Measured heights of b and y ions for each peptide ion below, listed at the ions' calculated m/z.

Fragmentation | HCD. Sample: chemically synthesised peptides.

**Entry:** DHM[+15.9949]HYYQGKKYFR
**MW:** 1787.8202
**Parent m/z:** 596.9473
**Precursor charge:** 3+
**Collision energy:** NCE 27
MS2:
175.119 , 168 = y1
253.093 , 999 = b2
269.097 , 24 = b4++
307.176 , 37 = y4++
322.187 , 52 = y2
350.629 , 65 = b5++
371.224 , 77 = y5++
399.735 , 189 = y6++
400.129 , 216 = b3
432.161 , 69 = b6++
463.764 , 82 = y7++
485.251 , 237 = y3
496.190 , 157 = b7++
537.187 , 108 = b4
545.296 , 276 = y8++
588.748 , 153 = b9++
613.346 , 443 = y4
626.827 , 411 = y9++
652.796 , 47 = b10++
695.357 , 909 = y10++
700.251 , 142 = b5
741.441 , 70 = y5
768.874 , 953 = y11++
798.462 , 378 = y6
863.314 , 74 = b6
926.521 , 110 = y7
1089.584 , 82 = y8
1252.647 , 38 = y9
//

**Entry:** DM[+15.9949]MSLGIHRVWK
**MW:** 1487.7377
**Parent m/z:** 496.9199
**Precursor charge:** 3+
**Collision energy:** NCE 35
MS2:
147.113 , 480 = y1
263.070 , 546 = b2
333.192 , 182 = y2
363.214 , 251 = y5++
394.110 , 37 = b3
432.261 , 52 = y3
448.267 , 379 = y7++
504.809 , 411 = y8++
548.325 , 999 = y9++
588.362 , 184 = y4
613.845 , 856 = y10++
725.421 , 473 = y5
838.505 , 70 = y6
895.526 , 353 = y7
1008.610 , 48 = y8
1095.642 , 66 = y9
//

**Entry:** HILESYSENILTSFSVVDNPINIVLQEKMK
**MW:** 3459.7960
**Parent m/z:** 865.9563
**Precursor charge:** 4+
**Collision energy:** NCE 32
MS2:
147.113 , 283 = y1
251.150 , 367 = b2
278.153 , 154 = y2
364.234 , 120 = b3
406.248 , 190 = y3
415.706 , 67 = b7++
493.277 , 244 = b4
535.291 , 216 = y4
537.249 , 196 = b9++
580.309 , 239 = b5
593.791 , 369 = b10++
650.333 , 80 = b11++
656.886 , 136 = y11++
663.349 , 211 = y5
700.856 , 76 = b12++
713.908 , 97 = y12++
743.372 , 391 = b6
744.372 , 226 = b13++
771.421 , 126 = y13++
776.433 , 406 = y6
820.956 , 119 = y14++
830.404 , 261 = b7
870.490 , 77 = y15++
875.502 , 385 = y7
914.006 , 137 = y16++
959.447 , 385 = b8
987.540 , 94 = y17++
1031.056 , 94 = y18++
1073.490 , 999 = b9
1081.580 , 94 = y19++
1102.629 , 382 = y9
1186.574 , 436 = b10
1299.658 , 104 = b11
1312.766 , 456 = y11
1426.809 , 155 = y12
1541.836 , 154 = y13
//

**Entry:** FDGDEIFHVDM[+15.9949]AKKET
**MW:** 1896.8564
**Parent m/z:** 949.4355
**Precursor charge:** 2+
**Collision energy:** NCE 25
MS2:
263.103 , 85 = b2
377.203 , 731 = y3
435.151 , 97 = b4
505.298 , 128 = y4
564.194 , 183 = b5
576.335 , 101 = y5
611.300 , 67 = y10++
677.278 , 197 = b6
723.371 , 405 = y6
732.364 , 226 = y12++
761.338 , 133 = b13++
818.388 , 959 = y14++
824.346 , 138 = b7
825.385 , 958 = b14++
838.398 , 267 = y7
875.901 , 232 = y15++
889.906 , 999 = b15++
937.466 , 261 = y8
961.405 , 343 = b8
1060.473 , 293 = b9
1074.525 , 316 = y9
1175.500 , 257 = b10
1221.593 , 399 = y10
1322.536 , 67 = b11
1393.573 , 136 = b12
//

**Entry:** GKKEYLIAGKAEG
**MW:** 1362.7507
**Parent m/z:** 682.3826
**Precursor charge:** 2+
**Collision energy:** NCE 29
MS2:
186.124 , 941 = b2
205.082 , 62 = y2
276.119 , 125 = y3
314.219 , 248 = b3
404.214 , 185 = y4
443.261 , 420 = b4
461.235 , 571 = y5
532.273 , 900 = y6
544.827 , 434 = b10++
580.345 , 852 = b11++
589.824 , 671 = y11++
606.325 , 304 = b5
644.867 , 999 = b12++
645.357 , 985 = y7
653.872 , 94 = y12++
719.409 , 491 = b6
758.441 , 322 = y8
832.493 , 576 = b7
903.530 , 437 = b8
921.504 , 475 = y9
960.551 , 167 = b9
1050.547 , 377 = y10
1088.646 , 154 = b10
1159.683 , 107 = b11
1178.642 , 271 = y11
//

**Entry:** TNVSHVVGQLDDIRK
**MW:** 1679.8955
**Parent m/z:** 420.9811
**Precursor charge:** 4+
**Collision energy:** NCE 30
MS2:
147.113 , 141 = y1
208.653 , 177 = y3++
216.098 , 315 = b2
266.166 , 200 = y4++
303.214 , 137 = y2
315.166 , 22 = b3
319.666 , 11 = b6++
323.680 , 138 = y5++
380.222 , 206 = y6++
397.711 , 35 = b8++
416.298 , 856 = y3
427.242 , 185 = y11+++
444.251 , 13 = y7++
456.253 , 265 = y12+++
472.762 , 265 = y8++
489.276 , 134 = y13+++
522.296 , 408 = y9++
527.290 , 21 = y14+++
531.325 , 535 = y4
539.257 , 62 = b5
571.830 , 170 = y10++
638.326 , 64 = b6
640.359 , 109 = y11++
646.352 , 999 = y5
683.875 , 146 = y12++
737.394 , 18 = b7
759.436 , 486 = y6
794.416 , 33 = b8
887.495 , 38 = y7
944.516 , 209 = y8
1043.584 , 112 = y9
1142.653 , 37 = y10
//

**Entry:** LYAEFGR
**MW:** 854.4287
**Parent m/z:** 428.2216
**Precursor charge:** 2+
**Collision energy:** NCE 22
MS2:
175.119 , 5 = y1
232.140 , 15 = y2
277.155 , 235 = b2
290.148 , 6 = y5++
348.192 , 32 = b3
371.680 , 42 = y6++
379.209 , 83 = y3
477.234 , 9 = b4
508.251 , 130 = y4
579.289 , 999 = y5
742.352 , 230 = y6
//

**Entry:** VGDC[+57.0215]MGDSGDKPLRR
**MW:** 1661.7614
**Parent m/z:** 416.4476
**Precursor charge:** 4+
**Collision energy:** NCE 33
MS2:
157.097 , 76 = b2
175.119 , 245 = y1
271.182 , 92 = y4++
272.124 , 84 = b3
281.172 , 28 = y7+++
310.182 , 121 = y8+++
335.230 , 859 = y5++
348.525 , 12 = y9+++
367.532 , 13 = y10+++
392.743 , 40 = y6++
421.254 , 172 = y7++
432.155 , 186 = b4
464.555 , 50 = y12+++
464.770 , 803 = y8++
522.283 , 193 = y9++
541.357 , 87 = y4
550.794 , 999 = y10++
616.314 , 481 = y11++
669.452 , 34 = y5
696.330 , 178 = y12++
735.244 , 20 = b7
//

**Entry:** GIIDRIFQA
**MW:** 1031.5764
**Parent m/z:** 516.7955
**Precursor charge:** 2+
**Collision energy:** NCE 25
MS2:
171.113 , 323 = b2
218.114 , 252 = y2
284.197 , 82 = b3
334.708 , 10 = b6++
365.182 , 129 = y3
399.224 , 15 = b4
408.242 , 53 = b7++
431.743 , 191 = y7++
472.272 , 248 = b8++
478.266 , 14 = y4
488.285 , 7 = y8++
555.325 , 105 = b5
634.367 , 66 = y5
668.409 , 358 = b6
749.394 , 468 = y6
815.477 , 691 = b7
862.478 , 999 = y7
943.536 , 71 = b8
//

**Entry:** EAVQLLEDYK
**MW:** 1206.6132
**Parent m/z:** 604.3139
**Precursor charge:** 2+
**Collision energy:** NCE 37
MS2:
147.113 , 281 = y1
201.087 , 675 = b2
300.155 , 67 = b3
310.176 , 999 = y2
334.169 , 19 = y5++
425.203 , 371 = y3
428.214 , 29 = b4
541.298 , 14 = b5
554.246 , 335 = y4
654.382 , 4 = b6
667.330 , 417 = y5
780.414 , 351 = y6
908.472 , 110 = y7
1007.541 , 56 = y8
1078.578 , 8 = y9
//

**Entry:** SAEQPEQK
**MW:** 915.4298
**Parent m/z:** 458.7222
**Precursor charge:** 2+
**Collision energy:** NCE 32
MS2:
147.113 , 156 = y1
159.076 , 516 = b2
275.171 , 218 = y2
288.119 , 133 = b3
404.214 , 34 = y3
501.267 , 999 = y4
758.368 , 244 = y6
829.405 , 39 = y7
//